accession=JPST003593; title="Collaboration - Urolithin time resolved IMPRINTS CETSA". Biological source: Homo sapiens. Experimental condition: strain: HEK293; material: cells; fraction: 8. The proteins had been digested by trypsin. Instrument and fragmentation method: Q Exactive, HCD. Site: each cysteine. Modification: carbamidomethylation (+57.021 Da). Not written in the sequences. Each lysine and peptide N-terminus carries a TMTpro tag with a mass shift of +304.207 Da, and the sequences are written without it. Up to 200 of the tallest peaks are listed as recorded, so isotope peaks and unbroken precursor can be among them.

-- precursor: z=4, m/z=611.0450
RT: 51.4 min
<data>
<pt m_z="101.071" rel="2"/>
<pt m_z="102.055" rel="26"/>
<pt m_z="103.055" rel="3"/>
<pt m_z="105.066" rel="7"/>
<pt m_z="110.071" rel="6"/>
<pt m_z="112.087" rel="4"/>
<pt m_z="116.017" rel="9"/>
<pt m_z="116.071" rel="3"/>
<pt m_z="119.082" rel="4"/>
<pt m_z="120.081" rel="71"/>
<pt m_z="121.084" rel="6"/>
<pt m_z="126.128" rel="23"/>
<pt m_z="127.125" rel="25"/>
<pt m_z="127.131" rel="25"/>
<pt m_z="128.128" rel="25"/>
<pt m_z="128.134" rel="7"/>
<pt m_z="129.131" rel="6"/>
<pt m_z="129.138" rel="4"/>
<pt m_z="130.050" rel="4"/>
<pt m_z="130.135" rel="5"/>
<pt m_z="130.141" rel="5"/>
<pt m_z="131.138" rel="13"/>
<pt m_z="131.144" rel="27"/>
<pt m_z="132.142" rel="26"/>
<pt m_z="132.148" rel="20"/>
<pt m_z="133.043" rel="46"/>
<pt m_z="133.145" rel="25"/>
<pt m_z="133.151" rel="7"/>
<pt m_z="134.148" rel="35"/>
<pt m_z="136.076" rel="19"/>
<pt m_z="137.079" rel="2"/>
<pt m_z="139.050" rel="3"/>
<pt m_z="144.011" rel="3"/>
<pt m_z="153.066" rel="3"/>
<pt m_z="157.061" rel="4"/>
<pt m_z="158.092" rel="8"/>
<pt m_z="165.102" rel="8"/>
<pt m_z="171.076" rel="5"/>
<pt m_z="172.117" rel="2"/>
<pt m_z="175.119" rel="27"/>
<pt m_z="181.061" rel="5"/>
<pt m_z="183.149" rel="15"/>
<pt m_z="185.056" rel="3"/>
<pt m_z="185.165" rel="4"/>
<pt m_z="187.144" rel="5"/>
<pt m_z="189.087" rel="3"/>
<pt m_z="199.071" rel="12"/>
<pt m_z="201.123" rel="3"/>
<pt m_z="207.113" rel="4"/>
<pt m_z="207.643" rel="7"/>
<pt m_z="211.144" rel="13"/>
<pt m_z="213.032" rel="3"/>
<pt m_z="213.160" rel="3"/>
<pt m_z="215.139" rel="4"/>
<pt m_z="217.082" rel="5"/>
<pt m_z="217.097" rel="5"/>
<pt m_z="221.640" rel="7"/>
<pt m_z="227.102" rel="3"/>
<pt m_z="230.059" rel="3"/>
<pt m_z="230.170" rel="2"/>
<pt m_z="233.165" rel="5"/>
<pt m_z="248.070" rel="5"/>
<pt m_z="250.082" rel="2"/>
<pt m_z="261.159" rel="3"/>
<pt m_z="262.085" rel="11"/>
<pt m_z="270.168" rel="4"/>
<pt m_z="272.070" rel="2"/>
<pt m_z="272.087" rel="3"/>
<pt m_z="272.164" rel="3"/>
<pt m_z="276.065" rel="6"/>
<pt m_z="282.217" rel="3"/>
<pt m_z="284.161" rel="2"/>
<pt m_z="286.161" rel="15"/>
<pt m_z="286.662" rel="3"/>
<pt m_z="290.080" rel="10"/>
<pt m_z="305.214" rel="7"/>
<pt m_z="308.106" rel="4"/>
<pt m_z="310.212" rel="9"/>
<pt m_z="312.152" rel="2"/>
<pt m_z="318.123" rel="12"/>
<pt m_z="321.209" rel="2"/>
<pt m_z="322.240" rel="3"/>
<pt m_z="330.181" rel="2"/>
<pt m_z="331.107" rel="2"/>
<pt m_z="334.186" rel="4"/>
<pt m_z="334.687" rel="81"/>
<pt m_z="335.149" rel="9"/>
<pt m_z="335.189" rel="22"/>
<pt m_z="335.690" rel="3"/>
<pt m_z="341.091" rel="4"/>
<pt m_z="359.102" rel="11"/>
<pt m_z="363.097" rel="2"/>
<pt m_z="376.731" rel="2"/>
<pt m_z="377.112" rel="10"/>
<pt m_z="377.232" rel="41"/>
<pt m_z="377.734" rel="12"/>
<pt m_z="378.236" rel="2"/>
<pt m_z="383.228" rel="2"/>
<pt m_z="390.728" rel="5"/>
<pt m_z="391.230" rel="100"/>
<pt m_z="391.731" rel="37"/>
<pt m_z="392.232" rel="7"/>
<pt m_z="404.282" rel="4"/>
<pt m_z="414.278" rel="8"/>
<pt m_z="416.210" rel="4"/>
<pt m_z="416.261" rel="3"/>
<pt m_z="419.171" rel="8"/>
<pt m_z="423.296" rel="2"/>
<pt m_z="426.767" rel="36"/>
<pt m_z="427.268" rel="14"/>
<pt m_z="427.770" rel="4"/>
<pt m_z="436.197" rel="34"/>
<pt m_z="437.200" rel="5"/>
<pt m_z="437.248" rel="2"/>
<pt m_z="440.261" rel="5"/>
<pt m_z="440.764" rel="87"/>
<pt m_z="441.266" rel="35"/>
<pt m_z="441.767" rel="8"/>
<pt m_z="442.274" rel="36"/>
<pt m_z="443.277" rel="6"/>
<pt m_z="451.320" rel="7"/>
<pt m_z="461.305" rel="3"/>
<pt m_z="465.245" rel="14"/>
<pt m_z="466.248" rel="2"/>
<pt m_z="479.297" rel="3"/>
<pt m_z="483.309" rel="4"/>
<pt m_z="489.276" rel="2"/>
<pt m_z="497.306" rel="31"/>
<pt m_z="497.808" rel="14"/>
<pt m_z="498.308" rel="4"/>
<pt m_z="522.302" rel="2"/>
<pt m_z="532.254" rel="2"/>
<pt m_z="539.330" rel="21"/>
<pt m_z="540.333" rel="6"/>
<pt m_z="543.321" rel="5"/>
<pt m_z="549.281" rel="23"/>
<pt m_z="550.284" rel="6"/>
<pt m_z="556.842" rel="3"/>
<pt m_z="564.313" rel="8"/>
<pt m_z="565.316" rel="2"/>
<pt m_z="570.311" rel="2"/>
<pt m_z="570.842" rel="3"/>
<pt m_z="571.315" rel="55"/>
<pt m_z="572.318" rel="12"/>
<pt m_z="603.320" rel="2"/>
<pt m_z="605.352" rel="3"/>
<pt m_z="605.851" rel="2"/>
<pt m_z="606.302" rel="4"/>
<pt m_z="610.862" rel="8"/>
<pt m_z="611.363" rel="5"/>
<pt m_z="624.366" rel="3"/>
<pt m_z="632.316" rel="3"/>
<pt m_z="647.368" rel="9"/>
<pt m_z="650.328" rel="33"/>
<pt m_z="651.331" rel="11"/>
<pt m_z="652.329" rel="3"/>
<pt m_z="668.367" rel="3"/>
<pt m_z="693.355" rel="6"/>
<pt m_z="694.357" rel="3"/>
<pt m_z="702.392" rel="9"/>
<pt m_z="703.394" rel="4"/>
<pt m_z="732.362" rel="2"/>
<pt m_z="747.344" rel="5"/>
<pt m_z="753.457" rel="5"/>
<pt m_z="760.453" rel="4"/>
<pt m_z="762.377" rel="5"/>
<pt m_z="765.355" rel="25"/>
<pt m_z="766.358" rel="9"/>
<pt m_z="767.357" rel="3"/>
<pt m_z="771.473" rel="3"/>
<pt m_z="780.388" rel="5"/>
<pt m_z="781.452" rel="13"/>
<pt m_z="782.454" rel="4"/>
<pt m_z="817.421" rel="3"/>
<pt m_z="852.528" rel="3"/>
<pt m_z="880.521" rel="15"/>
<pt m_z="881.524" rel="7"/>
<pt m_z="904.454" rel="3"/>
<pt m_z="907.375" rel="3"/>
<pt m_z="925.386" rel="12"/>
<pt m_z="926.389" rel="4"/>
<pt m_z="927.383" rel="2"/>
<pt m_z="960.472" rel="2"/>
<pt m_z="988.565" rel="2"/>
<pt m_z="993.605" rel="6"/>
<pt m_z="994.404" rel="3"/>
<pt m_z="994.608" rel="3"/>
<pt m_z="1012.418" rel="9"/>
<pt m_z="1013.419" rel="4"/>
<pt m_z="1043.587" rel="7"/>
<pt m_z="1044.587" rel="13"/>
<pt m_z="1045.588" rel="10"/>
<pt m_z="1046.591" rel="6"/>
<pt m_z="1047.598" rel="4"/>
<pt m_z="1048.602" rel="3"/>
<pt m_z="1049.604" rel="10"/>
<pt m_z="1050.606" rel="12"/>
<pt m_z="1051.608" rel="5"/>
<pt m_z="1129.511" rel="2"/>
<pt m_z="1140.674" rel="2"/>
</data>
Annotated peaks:
y1 +R 175.119
y2 +C 335.149
y3 +T 436.197
y4 +L 549.281
y5 +T 650.328
y6 +D 765.355
y7 +C 925.386
y8 +S 1012.418
b1 +H 442.274
b1²⁺ 221.640
b2 +E 571.315
b2²⁺ 286.161
b3 +P 668.367
b3²⁺ 334.687
b4 +L 781.452
b4²⁺ 391.230
b5 +V 880.521
b5²⁺ 440.764
b6 +L 993.605
b6²⁺ 497.306
b7 +F 1140.674
b7²⁺ 570.842
y1-NH3 158.092
y2-NH3 318.123
y3-NH3 419.171
y4-NH3 532.254
y5-H2O 632.316
y6-H2O 747.344
y7-H2O 907.375
y8-H2O 994.404
a1 414.278
a2 543.321
a4 753.457
a5 852.528
internal PL-CO 183.149
internal LV-CO 185.165
internal TL-CO 187.144
internal ES-CO 189.087
internal ES-H2O 199.071
internal PL 211.144
internal LV 213.160
internal TL 215.139
internal ES 217.082
internal EP 227.102
internal SC-H2O 230.059
internal LF-CO 233.165
internal SC 248.070
internal LF 261.159
internal TC 262.085
internal CE-H2O 272.070
internal CD 276.065
internal CE 290.080
internal FC 308.106
internal PLV 310.212
internal CES-H2O 359.102
internal SCD 363.097
internal CES 377.112
internal PLVL 423.296
imm E 102.055
imm H 110.071
imm R-NH3 112.087
imm F 120.081
imm C(cam) 133.043
whole tag 305.214
tag reporter 126.128
tag reporter 127.125
tag reporter 127.131
tag reporter 128.128
tag reporter 128.134
tag reporter 129.131
tag reporter 129.138
tag reporter 130.135
tag reporter 130.141
tag reporter 131.138
tag reporter 131.144
tag reporter 132.142
tag reporter 132.148
tag reporter 133.145
tag reporter 133.151
tag reporter 134.148
imm F isotope 121.084
b2²⁺ isotope 286.662
b3²⁺ isotope 335.189
b3²⁺ 2nd isotope 335.690
b4²⁺ isotope 391.731
b4²⁺ 2nd isotope 392.232
y3 isotope 437.200
b5²⁺ isotope 441.266
b5²⁺ 2nd isotope 441.767
b1 isotope 443.277
b6²⁺ isotope 497.808
b6²⁺ 2nd isotope 498.308
y4 isotope 550.284
b2 isotope 572.318
y5 isotope 651.331
y5 2nd isotope 652.329
y6 isotope 766.358
y6 2nd isotope 767.357
b4 isotope 782.454
b5 isotope 881.524
y7 isotope 926.389
b6 isotope 994.608
y8 isotope 1013.419
ID: HEPLVLFCESCDTLTCR (confidence 0.99)
Chemical formula: C97[13C]7H166N26[15N]2O33S3; Monoisotopic mass: 2440.1510 Da; Share of listed intensity explained: 74%; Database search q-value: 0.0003; Source protein: Transcription intermediary factor 1-beta (TRIM28, Q13263); Taxon: Homo sapiens